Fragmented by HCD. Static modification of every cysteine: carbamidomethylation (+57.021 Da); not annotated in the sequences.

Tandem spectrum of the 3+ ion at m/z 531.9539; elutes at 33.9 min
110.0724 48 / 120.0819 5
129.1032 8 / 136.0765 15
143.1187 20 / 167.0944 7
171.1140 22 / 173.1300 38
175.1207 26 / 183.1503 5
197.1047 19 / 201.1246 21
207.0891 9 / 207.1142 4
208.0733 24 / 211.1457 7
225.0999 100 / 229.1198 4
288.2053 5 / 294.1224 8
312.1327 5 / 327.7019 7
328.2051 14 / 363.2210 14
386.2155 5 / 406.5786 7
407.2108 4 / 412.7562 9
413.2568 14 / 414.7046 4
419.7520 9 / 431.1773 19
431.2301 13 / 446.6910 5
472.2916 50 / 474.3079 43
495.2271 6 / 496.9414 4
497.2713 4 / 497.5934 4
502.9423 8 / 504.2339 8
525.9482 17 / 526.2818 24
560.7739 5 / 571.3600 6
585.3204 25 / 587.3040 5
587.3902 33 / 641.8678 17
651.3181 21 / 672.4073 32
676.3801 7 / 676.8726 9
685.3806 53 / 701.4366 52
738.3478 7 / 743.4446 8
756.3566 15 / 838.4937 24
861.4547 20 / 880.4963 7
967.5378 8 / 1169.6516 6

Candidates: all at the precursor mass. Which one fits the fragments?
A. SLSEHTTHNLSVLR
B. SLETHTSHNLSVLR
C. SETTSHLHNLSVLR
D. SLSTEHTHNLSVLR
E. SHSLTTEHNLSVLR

(E)
Matches among the b and y ions: 11 for A, 11 for B, 10 for C, 11 for D and 16 for E.

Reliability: 0.99
Ions assigned: y1 +R (175.1207) | y2 +L (288.2053) | y4 +SV (474.3079) | y5 +L (587.3902) | y6 +N (701.4366) | y7 +H (838.4937) | y7^2 (419.7520) | y8 +E (967.5378) | y10^2 +TT (585.3204) | y11^2 +L (641.8678) | y12^2 +S (685.3806) | y13^3 +H (502.9423) | b2 +SH (225.0999) | b3 +S (312.1327) | b7 (756.3566) | b9^2 +HN (504.2339) | b10^2 +L (560.7739) | y12-18^2 (676.3801) | y12-17^2 (676.8726) | b2-18 (207.0891) | b3-18 (294.1224) | b4-18 (407.2108) | b7-18 (738.3478) | b9-18^2 (495.2271) | a2 (197.1047) | prec-18^3 (525.9482) | prec-17^3 (526.2818) | internal SL-28 (173.1300) | internal SL (201.1246) | Imm-H (110.0724)